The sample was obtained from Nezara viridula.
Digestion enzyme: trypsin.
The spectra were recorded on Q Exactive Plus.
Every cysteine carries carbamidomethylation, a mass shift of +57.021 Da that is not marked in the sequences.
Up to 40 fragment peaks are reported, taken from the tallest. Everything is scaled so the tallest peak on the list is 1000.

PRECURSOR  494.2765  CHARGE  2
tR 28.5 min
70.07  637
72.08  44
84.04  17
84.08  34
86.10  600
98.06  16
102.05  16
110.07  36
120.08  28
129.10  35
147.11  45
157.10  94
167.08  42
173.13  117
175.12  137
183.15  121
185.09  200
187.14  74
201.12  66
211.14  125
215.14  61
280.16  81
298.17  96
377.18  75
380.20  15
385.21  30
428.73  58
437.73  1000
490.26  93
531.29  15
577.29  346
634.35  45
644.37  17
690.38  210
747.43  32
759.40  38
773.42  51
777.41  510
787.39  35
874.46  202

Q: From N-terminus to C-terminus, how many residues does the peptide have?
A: Number of residues: 9.

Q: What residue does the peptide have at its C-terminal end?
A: R = arginine.

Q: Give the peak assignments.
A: 70.07 imm P, 86.10 imm L/I, 157.10 internal-PS-CO, 167.08 internal-PS-H2O, 173.13 internal-SL-CO, 175.12 y1, 183.15 a2, 185.09 internal-PS, 201.12 internal-SL, 211.14 b2, 280.16 b3-H2O, 298.17 b3, 377.18 y3, 380.20 y7-H2O(2+), 385.21 internal-PSLS, 428.73 y8-H2O(2+), 437.73 y8(2+), 490.26 y4, 577.29 y5, 690.38 y6, 759.40 y7-H2O, 777.41 y7, 874.46 y8

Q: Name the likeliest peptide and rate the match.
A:
1. IPSLSISDR [high]

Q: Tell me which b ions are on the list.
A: b2 and b3.